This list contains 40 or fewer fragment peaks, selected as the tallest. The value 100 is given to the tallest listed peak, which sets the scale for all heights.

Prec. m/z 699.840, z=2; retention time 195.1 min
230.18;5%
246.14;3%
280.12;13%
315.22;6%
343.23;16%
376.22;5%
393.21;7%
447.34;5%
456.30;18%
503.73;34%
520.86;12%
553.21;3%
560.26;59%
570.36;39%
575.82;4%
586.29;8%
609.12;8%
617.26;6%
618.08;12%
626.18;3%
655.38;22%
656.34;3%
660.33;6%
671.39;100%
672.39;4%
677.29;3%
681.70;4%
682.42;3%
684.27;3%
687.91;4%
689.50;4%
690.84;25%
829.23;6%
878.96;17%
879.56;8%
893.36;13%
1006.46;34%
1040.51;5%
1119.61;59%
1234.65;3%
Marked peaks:
280.12,y2 +NF
393.21,y3 +I
893.36,b6
1006.46,b7 +L
1119.61,b8 +I
376.22,y3-NH3
560.26,y5-NH3
690.84,precursor-H2O 2+
Top candidate: [+229.1629]-SC[+57.0215]ETDALINF
Confidence in the match: more likely than not, 80%
Precursor neutral mass: 1397.665 Da

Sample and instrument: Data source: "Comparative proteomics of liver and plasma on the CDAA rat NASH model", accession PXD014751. The sample comes from Rattus norvegicus. Experimental condition: strain: Han Wistar (RjHan:WI); time: 12 weeks on diet; diet: CDAA and CSAA animals mixed in one TMT plex. Enzyme: trypsin. Data were collected with CID fragmentation on Orbitrap Fusion Lumos. Expect fragment mass errors of up to 0.5 m/z.